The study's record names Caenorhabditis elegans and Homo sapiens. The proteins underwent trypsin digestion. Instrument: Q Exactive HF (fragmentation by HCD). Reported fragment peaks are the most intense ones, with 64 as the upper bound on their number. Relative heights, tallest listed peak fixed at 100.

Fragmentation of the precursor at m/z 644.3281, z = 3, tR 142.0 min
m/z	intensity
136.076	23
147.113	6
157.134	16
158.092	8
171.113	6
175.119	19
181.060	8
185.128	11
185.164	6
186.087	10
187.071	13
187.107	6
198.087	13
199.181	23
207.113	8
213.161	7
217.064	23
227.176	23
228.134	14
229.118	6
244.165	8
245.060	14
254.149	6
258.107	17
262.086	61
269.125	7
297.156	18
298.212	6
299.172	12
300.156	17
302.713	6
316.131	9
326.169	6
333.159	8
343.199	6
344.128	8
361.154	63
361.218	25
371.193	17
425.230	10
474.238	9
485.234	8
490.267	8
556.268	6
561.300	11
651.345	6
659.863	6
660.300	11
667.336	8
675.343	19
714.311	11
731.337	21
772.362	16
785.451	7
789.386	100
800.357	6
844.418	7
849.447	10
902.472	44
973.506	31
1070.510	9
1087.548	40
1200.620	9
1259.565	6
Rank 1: M[+15.9949]NVLADALNAINNAEK[+58.0055]R
Match probability: 0.75
Neutral mass: 1929.962 Da
Annotation:
  175.119 y1
  361.218 y2
  490.267 y3
  561.300 y4
  675.343 y5
  789.386 y6
  902.472 y7
  973.506 y8
  1087.548 y9
  1200.620 y10
  262.086 b2
  361.154 b3
  474.238 b4
  660.300 b6
  731.337 b7
  844.418 b8
  158.092 y1-NH3
  772.362 y6-NH3
  1070.510 y9-NH3
  198.087 b2-CH4SO
  245.060 b2-NH3
  297.156 b3-CH4SO
  344.128 b3-NH3
  667.336 b7-CH4SO
  714.311 b7-NH3
  333.159 a3
  157.134 int LA-CO
  185.128 int LA
  185.164 int VL-CO
  186.087 int NA
  187.071 int AD
  213.161 int VL
  228.134 int LN
  258.107 int ADA
  299.172 int ALN
  300.156 int LAD
  371.193 int LADA